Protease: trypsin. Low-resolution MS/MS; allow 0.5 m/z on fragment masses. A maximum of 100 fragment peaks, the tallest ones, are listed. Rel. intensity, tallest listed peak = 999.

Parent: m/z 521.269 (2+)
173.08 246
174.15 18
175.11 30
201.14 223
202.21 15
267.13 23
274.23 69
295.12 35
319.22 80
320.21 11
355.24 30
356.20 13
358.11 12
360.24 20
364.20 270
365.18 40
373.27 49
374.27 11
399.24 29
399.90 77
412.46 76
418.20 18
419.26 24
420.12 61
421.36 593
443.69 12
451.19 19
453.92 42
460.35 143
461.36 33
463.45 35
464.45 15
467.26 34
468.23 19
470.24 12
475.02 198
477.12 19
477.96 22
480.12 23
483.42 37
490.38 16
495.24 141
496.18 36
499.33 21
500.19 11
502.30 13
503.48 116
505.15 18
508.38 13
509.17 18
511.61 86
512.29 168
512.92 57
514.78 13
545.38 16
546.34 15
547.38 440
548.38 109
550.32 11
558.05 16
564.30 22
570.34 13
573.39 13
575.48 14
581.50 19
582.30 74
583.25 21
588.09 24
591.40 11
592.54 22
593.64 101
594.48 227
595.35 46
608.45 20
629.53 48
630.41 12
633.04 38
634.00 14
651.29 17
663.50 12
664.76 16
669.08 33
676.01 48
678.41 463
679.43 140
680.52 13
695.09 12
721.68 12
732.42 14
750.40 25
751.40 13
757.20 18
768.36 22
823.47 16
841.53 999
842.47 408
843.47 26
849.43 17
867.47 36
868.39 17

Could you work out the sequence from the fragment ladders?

For the precursor at m/z 521.269 in charge state 2+, the neutral mass is 1040.523 Da.

For the y series, read from the C-terminus and start from water plus a proton (19.018):
y1 175.11: +156.09 = R
y2 274.23: +99.12 = V
y3 373.27: +99.04 = V
y4 460.35: +87.08 = S
y5 547.38: +87.03 = S
y6 678.41: +131.03 = M
y7 841.53: +163.12 = Y
Gap between the last y ion and the whole peptide (MH+): 200.00 = possibly A + E, or L/I + S, or T + V

b ions read from the N-terminal end; the starting point is a proton (1.007):
b2 201.14: +200.13 = possibly A + E, or L/I + S, or T + V
b3 364.20: +163.06 = Y
b4 495.24: +131.04 = M
b5 582.30: +87.06 = S
b? 768.36: +186.06 = possibly W, or A + D, or E + G, or S + V
b? 867.47: +99.11 = V
Difference between MH+ less water and the last b ion: 156.05 = R

These singly charged ions give only part of the sequence: (200.13 Da)YMSSVVR.

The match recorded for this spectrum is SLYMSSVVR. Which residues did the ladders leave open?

200.13 = SL (calculated 200.116)
Peptide mass: 1040.532 Da (calculated).

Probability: 0.99
Identified fragments: {"a2": 173.08, "y1": 175.11, "b2": 201.14, "y2": 274.23, "y3-H2O": 355.24, "b3": 364.20, "b3 isotope": 365.18, "y3": 373.27, "y3 isotope": 374.27, "y7 2+": 421.36, "y4": 460.35, "y4 isotope": 461.36, "a4": 467.26, "b4": 495.24, "b4 isotope": 496.18, "precursor-H2O 2+": 512.29, "y5": 547.38, "y5 isotope": 548.38, "b5-H2O": 564.30, "b5": 582.30, "b5 isotope": 583.25, "y6": 678.41, "y6 isotope": 679.43, "b7-H2O": 750.40, "b7-H2O isotope": 751.40, "b7": 768.36, "y7": 841.53, "y7 isotope": 842.47, "b8": 867.47, "b8 isotope": 868.39}